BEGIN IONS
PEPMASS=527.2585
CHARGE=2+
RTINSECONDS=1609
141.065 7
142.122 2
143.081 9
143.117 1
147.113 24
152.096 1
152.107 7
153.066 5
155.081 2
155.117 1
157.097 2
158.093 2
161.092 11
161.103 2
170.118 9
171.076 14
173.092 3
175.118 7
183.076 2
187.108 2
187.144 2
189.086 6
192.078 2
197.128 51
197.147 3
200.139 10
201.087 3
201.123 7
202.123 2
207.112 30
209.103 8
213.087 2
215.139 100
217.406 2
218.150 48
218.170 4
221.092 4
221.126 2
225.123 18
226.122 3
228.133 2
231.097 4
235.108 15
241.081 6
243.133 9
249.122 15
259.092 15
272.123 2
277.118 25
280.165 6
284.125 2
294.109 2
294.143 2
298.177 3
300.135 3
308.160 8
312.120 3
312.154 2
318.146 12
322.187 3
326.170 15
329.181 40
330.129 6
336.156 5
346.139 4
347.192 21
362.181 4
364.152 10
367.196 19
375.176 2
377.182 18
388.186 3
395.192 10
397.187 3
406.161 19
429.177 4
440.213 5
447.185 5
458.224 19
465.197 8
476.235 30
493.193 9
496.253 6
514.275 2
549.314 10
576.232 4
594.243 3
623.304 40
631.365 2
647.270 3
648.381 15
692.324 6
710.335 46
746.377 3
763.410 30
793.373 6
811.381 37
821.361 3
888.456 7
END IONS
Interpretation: ELTSFEEAK, 99%
Formula: C46H72N10O18
Monoisotopic mass: 1052.5026 Da
Error: -0.2 ppm
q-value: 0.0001
Order taken from the database: E1-L2
Interpreted peaks:
147.113 → y1
218.150 → y2
347.192 → y3
476.235 → y4
623.304 → y5
312.154 → y5++
710.335 → y6
811.381 → y7
243.133 → b2
200.139 → y2-H2O
201.123 → y2-NH3
329.181 → y3-H2O
458.224 → y4-H2O
692.324 → y6-H2O
793.373 → y7-H2O
397.187 → y7-H2O++
225.123 → b2-H2O
326.170 → b3-H2O
215.139 → a2
161.092 → int. TS-CO
171.076 → int. TS-H2O
173.092 → int. EA-CO
183.076 → int. EA-H2O
189.086 → int. TS
201.087 → int. EA
207.112 → int. SF-CO
231.097 → int. EE-CO
235.108 → int. SF
241.081 → int. EE-H2O
249.122 → int. FE-CO
259.092 → int. EE
277.118 → int. FE
312.120 → int. EEA-H2O
318.146 → int. TSF-H2O
330.129 → int. EEA
336.156 → int. TSF
346.139 → int. SFE-H2O
364.152 → int. SFE
406.161 → int. FEE
465.197 → int. TSFE
493.193 → int. SFEE

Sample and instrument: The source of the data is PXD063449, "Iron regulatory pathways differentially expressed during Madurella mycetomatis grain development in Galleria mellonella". The sample material stems from Madurella mycetomatis. The peptides come from proteins digested with trypsin. The mass spectrometer used was Q Exactive, with HCD as the fragmentation method.